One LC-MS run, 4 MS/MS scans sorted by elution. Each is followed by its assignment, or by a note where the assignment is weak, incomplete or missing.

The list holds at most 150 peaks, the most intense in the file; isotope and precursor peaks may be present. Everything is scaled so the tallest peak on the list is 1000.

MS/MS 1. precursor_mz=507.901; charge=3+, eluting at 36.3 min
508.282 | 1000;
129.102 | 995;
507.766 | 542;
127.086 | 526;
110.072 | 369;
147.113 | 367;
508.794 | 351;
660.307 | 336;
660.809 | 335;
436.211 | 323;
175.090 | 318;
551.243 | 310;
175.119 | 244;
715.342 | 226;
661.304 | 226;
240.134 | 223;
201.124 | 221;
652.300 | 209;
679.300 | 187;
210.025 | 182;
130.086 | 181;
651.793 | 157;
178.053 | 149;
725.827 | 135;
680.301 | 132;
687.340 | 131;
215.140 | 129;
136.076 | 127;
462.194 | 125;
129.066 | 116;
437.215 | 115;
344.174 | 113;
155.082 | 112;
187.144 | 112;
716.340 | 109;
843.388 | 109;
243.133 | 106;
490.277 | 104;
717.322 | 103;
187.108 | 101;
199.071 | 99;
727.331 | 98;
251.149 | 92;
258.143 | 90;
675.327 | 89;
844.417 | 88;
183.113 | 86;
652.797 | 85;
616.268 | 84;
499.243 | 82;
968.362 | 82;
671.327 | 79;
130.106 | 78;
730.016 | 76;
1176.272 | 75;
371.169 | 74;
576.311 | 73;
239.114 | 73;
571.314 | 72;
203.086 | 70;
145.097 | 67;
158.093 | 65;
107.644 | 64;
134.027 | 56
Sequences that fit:
1. AMCRPGVQQDSSSR | near certain, 99%
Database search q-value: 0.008
Peaks accounted for: 175.12 y1 | 436.21 y4 | 551.24 y5 | 679.30 y6 | 660.31 y12++ | 725.83 y13++ | 203.09 b2 | 462.19 b4 | 616.27 b6 | 715.34 b7 | 843.39 b8 | 158.09 y1-NH3 | 651.79 y12-NH3++ | 717.32 y13-NH3++ | 175.09 a2 | 687.34 a7 | 437.22 y4 M+1 | 652.30 y12-NH3++ M+1 | 652.80 y12-NH3++ M+2 | 660.81 y12++ M+1 | 680.30 y6 M+1 | 716.34 b7 M+1

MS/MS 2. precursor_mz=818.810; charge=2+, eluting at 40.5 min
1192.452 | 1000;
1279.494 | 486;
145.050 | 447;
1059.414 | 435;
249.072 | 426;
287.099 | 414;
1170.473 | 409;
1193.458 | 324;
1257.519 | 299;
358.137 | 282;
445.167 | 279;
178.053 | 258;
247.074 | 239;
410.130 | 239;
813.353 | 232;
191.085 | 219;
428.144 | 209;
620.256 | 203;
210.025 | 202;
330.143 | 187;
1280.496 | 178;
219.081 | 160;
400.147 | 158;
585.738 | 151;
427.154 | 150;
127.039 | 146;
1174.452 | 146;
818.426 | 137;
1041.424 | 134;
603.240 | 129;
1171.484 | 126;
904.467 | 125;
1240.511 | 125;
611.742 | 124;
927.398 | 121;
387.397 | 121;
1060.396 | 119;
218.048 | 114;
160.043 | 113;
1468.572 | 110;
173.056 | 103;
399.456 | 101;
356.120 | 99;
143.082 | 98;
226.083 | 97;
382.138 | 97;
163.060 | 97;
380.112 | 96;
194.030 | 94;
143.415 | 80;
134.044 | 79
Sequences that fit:
1. N[Deamidated]GNASPDRNNESMDD | very likely, 95%
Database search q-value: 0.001
Species: Drosophila melanogaster
Peaks accounted for: 134.04 y1 | 249.07 y2 | 380.11 y3 | 1192.45 y10 | 1279.49 y11 | 173.06 b2 | 287.10 b3 | 358.14 b4 | 445.17 b5 | 813.35 b8 | 927.40 b9 | 1041.42 b10 | 1170.47 b11 | 585.74 b11++ | 1257.52 b12 | 1174.45 y10-H2O | 427.15 b5-H2O | 428.14 b5-NH3 | 620.26 b12-H2O++ | 330.14 a4 | 191.09 int SM-CO | 219.08 int SM | 247.07 int MD | 1171.48 b11 M+1 | 1193.46 y10 M+1 | 1280.50 y11 M+1

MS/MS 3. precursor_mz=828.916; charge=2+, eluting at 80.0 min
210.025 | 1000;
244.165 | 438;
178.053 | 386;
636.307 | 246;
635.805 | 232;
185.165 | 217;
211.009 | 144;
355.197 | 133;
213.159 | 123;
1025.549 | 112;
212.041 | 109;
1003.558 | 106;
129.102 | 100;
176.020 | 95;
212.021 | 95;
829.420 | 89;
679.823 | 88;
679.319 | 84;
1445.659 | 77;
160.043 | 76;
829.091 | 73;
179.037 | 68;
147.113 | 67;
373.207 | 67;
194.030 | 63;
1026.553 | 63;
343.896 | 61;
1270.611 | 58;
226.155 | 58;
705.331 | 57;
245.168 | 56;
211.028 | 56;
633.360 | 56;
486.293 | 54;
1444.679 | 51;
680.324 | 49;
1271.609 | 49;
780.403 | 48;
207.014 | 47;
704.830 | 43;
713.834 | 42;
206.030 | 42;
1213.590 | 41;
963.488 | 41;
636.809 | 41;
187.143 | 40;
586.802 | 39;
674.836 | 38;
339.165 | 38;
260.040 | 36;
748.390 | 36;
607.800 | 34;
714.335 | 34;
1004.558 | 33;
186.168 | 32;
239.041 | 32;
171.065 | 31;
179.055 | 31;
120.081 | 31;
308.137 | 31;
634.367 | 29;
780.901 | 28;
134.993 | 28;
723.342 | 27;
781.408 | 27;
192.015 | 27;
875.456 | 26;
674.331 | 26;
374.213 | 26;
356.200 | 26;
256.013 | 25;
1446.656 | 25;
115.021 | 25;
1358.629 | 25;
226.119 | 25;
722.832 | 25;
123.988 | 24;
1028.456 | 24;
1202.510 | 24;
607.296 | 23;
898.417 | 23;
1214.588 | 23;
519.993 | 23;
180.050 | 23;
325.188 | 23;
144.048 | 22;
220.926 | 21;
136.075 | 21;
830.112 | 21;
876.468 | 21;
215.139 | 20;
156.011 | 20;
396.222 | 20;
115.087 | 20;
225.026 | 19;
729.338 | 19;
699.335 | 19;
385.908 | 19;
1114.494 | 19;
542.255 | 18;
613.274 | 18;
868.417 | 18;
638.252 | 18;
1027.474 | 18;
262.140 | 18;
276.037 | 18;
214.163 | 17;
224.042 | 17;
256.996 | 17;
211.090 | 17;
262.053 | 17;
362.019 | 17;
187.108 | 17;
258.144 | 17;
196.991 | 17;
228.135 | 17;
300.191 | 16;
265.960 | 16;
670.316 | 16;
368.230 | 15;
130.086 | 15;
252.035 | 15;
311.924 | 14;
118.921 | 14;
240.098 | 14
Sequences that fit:
1. LVSSGPH[Oxidation]SQDFIEPK | toss-up, 50%
2. LVSSGP[Oxidation]HSQDFIEPK | long shot, 20%
3. another sequence or form | long shot, 30%
Peaks accounted for (top candidate): 147.11 y1 | 244.17 y2 | 373.21 y3 | 486.29 y4 | 633.36 y5 | 748.39 y6 | 963.49 y8 | 1213.59 y10 | 607.30 y10++ | 1270.61 y11 | 635.81 y11++ | 679.32 y12++ | 1444.68 y13 | 722.83 y13++ | 213.16 b2 | 300.19 b3 | 129.10 y1-H2O | 130.09 y1-NH3 | 226.16 y2-H2O | 355.20 y3-H2O | 670.32 y12-H2O++ | 713.83 y13-H2O++ | 185.17 a2 | 308.14 int GPH[Oxidation] | 120.08 imm F | 186.17 a2 M+1 | 214.16 b2 M+1 | 245.17 y2 M+1 | 356.20 y3-H2O M+1 | 374.21 y3 M+1 | 607.80 y10++ M+1 | 634.37 y5 M+1 | 636.31 y11++ M+1 | 636.81 y11++ M+2 | 679.82 y12++ M+1 | 680.32 y12++ M+2 | 714.34 y13-H2O++ M+1 | 1214.59 y10 M+1 | 1271.61 y11 M+1

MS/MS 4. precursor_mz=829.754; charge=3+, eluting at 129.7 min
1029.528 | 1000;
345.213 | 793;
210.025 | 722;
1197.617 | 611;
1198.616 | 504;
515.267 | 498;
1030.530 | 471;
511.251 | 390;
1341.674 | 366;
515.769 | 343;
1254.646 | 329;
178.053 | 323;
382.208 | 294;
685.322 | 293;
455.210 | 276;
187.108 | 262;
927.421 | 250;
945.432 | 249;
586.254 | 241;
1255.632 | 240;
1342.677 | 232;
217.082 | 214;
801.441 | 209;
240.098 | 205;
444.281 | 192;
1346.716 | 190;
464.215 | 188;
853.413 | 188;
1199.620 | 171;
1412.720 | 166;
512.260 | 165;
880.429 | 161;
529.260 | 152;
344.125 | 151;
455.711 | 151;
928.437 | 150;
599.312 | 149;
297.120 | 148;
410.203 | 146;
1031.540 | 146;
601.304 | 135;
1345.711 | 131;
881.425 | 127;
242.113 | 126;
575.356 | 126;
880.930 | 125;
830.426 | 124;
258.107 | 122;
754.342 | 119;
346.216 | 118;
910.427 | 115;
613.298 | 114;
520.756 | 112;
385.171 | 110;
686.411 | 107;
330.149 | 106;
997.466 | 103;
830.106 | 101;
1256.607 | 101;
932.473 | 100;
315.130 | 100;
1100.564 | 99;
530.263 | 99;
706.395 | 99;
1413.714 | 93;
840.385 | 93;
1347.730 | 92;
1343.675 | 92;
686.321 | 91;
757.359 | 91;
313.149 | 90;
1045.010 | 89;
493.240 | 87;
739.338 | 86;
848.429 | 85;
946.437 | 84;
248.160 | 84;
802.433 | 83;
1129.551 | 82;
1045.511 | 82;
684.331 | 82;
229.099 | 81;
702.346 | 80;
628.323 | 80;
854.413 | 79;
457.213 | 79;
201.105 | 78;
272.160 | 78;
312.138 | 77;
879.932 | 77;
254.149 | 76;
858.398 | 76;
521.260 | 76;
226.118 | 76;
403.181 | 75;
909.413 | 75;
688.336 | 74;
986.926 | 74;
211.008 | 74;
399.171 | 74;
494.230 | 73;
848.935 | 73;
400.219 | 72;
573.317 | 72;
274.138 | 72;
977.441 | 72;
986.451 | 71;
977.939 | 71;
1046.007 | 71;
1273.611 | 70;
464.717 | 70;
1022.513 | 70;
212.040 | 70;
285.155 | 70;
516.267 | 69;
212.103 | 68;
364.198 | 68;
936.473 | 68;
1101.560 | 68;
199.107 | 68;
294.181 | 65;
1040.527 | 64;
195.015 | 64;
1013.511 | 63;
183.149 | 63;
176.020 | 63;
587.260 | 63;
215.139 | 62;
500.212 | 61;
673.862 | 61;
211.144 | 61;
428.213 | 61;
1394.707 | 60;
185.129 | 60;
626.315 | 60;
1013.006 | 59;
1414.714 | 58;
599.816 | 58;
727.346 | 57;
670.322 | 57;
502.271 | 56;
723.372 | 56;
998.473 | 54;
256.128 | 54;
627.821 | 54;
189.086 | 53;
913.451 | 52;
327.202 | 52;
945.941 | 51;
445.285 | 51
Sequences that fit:
1. EQGITPM[Oxidation]TSLASGPAPMDLEVPTK isolated at M+1 | likely, 75%
2. EQGITP[Oxidation]MTSLASGPAPMDLEVPTK isolated at M+1 | long shot, 10%
3. another sequence or form | long shot, 15%
Peaks accounted for (top candidate): 248.16 y2 | 345.21 y3 | 444.28 y4 | 686.41 y6 | 801.44 y7 | 932.47 y8 | 1029.53 y9 | 515.27 y9++ | 1100.56 y10 | 1197.62 y11 | 599.31 y11++ | 1254.65 y12 | 627.82 y12++ | 1341.67 y13 | 258.11 b2 | 315.13 b3 | 428.21 b4 | 529.26 b5 | 626.32 b6 | 327.20 y3-H2O | 1394.71 y14-H2O | 848.43 y17-H2O++ | 240.10 b2-H2O | 297.12 b3-H2O | 410.20 b4-H2O | 511.25 b5-H2O | 400.22 a4 | 226.12 int GPA | 242.11 int SGP | 254.15 int GIT-H2O | 272.16 int GIT | 313.15 int ASGP | 344.13 int PMD | 457.21 int PMDL | 586.25 int PMDLE | 685.32 int PMDLEV | 346.22 y3 M+1 | 445.29 y4 M+1 | 515.77 y9++ M+1 | 516.27 y9++ M+2 | 530.26 b5 M+1 | 587.26 int PMDLE M+1 | 599.82 y11++ M+1 | 628.32 y12++ M+1 | 686.32 int PMDLEV M+1 | 848.94 y17-H2O++ M+1 | 1030.53 y9 M+1 | 1031.54 y9 M+2 | 1101.56 y10 M+1 | 1198.62 y11 M+1 | 1199.62 y11 M+2 | 1342.68 y13 M+1 | 1343.68 y13 M+2

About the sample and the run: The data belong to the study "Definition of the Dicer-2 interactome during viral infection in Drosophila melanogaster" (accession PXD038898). Sample: Drosophila melanogaster. The study maps in vivo protein partners of Dicer-2 in adult fruit flies by anti-GFP immunoprecipitation and mass spectrometry. Dicer-2 null flies complemented with wild-type, helicase-mutant or RNase III-mutant GFP::Dicer-2 were compared with control lines (wild-type and GFP-expressing) after mock (TRIS) or Drosophila C virus injection, in triplicate. Experimental condition: material: whole adult flies; extract: anti-GFP immunoprecipitate. The proteins were cleaved with trypsin. Note that the instrument was Q Exactive.